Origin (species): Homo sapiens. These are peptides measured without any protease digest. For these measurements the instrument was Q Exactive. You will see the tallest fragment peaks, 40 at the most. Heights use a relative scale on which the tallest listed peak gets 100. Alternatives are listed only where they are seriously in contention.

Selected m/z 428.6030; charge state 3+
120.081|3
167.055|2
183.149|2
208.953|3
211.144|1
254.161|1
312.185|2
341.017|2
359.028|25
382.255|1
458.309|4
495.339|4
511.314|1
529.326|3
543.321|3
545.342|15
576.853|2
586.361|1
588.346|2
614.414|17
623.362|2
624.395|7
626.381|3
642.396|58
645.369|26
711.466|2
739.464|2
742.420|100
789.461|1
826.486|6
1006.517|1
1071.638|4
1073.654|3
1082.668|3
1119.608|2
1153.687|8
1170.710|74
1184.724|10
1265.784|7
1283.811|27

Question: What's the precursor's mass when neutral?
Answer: The m/z less the proton mass (1.00728), all multiplied by 3, is 1282.787 Da.

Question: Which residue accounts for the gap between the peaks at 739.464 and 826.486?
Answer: That is a gap of 87.022, so it matches serine (S) (residue mass 87.032).

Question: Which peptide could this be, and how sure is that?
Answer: LPRKFPSLRAV
P(correct): 99%

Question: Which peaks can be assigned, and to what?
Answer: [(120.081, "imm. F"), (183.149, "a2"), (211.144, "b2"), (254.161, "int. PR"), (382.255, "int. PRK"), (458.309, "y4"), (495.339, "b4"), (529.326, "int. PRKF"), (545.342, "y5"), (576.853, "y10-H2O^2+"), (624.395, "b5-H2O"), (626.381, "int. PRKFP"), (642.396, "precursor^2+"), (711.466, "a6"), (739.464, "b6"), (789.461, "y7"), (826.486, "b7"), (1073.654, "y9"), (1153.687, "y10-NH3"), (1170.710, "y10")]

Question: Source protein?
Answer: Ribosome biogenesis protein BOP1 (BOP1, Q14137), residues 343 to 353.

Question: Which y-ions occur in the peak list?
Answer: y4, y5, y7, y9 and y10.

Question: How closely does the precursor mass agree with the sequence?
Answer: Theoretical m/z 428.6031; mass error -0.2 ppm.

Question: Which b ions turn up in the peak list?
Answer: b2, b4, b6 and b7.